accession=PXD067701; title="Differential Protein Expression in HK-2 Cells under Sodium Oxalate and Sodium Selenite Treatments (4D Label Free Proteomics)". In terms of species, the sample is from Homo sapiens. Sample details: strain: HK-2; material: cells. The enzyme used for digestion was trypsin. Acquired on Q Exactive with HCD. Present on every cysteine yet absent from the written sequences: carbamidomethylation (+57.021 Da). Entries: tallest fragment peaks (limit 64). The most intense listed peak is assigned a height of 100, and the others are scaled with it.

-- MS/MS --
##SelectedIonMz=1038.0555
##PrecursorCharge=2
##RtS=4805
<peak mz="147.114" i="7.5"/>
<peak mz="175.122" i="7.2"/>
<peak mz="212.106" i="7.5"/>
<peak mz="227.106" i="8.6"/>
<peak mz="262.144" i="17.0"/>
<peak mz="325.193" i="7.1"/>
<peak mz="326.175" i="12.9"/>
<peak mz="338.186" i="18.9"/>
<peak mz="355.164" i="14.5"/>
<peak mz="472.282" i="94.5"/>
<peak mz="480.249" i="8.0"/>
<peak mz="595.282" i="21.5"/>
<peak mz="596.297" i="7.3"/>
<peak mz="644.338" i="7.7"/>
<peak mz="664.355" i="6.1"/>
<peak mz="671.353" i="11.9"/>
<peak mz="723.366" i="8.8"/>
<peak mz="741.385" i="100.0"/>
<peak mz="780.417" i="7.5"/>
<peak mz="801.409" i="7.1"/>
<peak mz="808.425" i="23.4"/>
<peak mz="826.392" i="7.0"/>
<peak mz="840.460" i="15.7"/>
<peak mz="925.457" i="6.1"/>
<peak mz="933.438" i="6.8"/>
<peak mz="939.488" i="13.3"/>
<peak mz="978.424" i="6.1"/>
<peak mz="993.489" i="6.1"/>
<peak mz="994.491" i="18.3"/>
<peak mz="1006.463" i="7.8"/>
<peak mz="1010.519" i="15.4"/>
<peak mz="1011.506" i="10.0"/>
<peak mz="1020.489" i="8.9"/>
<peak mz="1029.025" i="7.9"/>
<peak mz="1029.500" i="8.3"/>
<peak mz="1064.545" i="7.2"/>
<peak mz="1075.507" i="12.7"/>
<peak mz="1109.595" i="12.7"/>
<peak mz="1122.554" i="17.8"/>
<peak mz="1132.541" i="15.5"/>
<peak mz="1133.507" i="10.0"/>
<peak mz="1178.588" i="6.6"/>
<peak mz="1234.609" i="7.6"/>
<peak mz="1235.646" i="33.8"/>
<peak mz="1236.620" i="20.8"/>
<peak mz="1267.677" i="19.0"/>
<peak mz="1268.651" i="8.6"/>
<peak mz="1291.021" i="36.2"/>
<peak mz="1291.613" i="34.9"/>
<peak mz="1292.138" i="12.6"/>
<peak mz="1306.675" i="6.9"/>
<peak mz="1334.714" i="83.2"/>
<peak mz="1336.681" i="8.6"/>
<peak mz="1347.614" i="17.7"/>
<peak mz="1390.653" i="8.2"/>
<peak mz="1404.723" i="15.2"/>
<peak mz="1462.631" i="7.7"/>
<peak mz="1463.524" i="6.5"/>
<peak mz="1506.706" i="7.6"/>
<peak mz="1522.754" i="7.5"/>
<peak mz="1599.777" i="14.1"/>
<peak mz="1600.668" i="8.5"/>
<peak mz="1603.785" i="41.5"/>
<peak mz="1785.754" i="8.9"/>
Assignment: SLSVFHHWQIVPGDPLDK, probability 99%
PTMs: none | Calculated mass: 2074.0636 Da | Precursor error: +15.8 ppm | Share of listed intensity explained: 55% | Backbone bonds with an ion: 10 of 17 | From protein: 116 kDa U5 small nuclear ribonucleoprotein component (EFTUD2, Q15029) | Position in protein: 897-914 | Species: Homo sapiens | Neutral mass: 2074.096 Da | Residues the ladder does not order: S1-H6, G13-D14, P15-L16
Labelled peaks: y7 at 741.385, y4 at 472.282, b11 at 1334.714, b14 at 1603.785, b10 at 1235.646, b7 at 808.425, internal PGDPLD at 595.282, y11 at 1267.677, b8 at 994.491, b9 at 1122.554, y2 at 262.144, y8 at 840.460, y12 at 1404.723, internal DPL at 326.175, b6 at 671.353, y7-H2O at 723.366, internal PGDPL at 480.249, precursor-H2O 2+ at 1029.025, y6 at 644.338, y1 at 147.114, y10-NH3 at 1064.545